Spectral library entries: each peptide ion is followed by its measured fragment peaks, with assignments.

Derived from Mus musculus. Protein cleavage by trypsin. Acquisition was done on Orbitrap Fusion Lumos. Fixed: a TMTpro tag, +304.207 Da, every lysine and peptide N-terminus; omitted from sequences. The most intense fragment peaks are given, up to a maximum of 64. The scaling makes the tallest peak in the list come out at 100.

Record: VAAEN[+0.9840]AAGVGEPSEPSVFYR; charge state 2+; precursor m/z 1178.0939
175.118|11.5 y1; 230.169|8.2;
232.176|2.6; 248.193|2.0;
266.149|3.1 int(PSV-H2O); 284.160|2.5 int(PSV);
305.214|14.1 tag ion; 314.133|3.2 int(EPS);
338.182|2.3 y2; 342.894|2.1;
376.287|25.3 a1; 397.779|2.0;
403.279|2.5; 404.282|51.6 b1;
404.313|2.4; 451.321|2.4;
468.223|2.9 y3-NH3; 475.319|25.0 b2;
485.249|6.6 y3; 508.065|2.2;
518.361|3.4 a3; 546.356|18.2 b3;
569.295|2.0; 573.135|2.2;
579.276|2.8; 584.319|2.8 y4;
594.287|2.6 int(PSVFY); 597.285|2.9 int(PSEPSV);
647.403|5.9 a4; 674.396|2.1;
675.398|22.3 b4; 685.310|3.1;
693.409|5.6; 708.375|2.3;
751.378|7.6 y6-NH3; 768.403|54.7 y6;
790.425|48.3 b5; 861.463|17.0 b6;
897.443|5.0 y7; 932.501|9.9 b7;
989.520|8.3 b8; 1064.500|3.1 y9-NH3;
1081.529|61.4 y9; 1088.595|9.5 b9;
1145.609|4.7 b10; 1169.090|6.6 precursor-H2O²⁺;
1210.571|4.4 y10; 1246.647|2.6;
1267.594|22.5 y11; 1274.656|11.1 b11;
1366.658|6.1 y12; 1423.684|15.6 y13;
1494.721|17.4 y14; 1547.763|5.8;
1548.743|3.1 y15-NH3; 1565.759|100.0 y15;
1591.725|2.8; 1592.787|2.6;
1634.780|4.8; 1662.767|6.6 y16-H2O;
1680.782|23.0 y16; 1809.826|6.6 y17;
1880.867|5.9 y18; 1951.904|15.1 y19
Certainty: 0.99